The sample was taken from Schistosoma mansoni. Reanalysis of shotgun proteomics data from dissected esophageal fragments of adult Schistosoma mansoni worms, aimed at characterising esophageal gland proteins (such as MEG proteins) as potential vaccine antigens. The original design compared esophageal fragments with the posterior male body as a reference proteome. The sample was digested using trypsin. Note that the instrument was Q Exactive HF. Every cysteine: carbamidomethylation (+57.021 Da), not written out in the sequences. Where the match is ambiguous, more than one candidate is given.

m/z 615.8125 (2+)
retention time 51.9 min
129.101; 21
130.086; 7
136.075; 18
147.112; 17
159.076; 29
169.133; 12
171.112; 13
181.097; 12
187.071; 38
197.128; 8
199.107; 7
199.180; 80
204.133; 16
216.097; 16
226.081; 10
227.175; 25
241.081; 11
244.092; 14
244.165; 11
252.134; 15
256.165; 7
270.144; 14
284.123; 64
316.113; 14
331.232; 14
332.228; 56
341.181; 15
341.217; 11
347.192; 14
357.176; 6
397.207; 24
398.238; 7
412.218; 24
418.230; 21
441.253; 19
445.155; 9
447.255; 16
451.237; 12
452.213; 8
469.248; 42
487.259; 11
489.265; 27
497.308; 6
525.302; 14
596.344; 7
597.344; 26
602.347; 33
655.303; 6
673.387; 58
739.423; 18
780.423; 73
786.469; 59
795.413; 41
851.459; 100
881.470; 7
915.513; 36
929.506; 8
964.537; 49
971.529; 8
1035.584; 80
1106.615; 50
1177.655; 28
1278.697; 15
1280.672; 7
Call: DAEELALAAAEK [high]
Modifications: none; Mass error: -2.8 ppm; Explained intensity: 25%; Cleavages seen: 9 of 11; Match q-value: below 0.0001; Protein: Protein farnesyltransferase subunit beta (A0A5K4FCZ0); Precursor neutral mass: 1229.610 Da; Residues whose order the peaks leave open: D1-A2, A10-E11
Marked peaks:
147.11 → y1
347.19 → y3
418.23 → y4
489.27 → y5
602.35 → y6
673.39 → y7
786.47 → y8
915.51 → y9
187.07 → b2
316.11 → b3
445.16 → b4
129.10 → y1-H2O
130.09 → y1-NH3
159.08 → a2
256.17 → internal ALA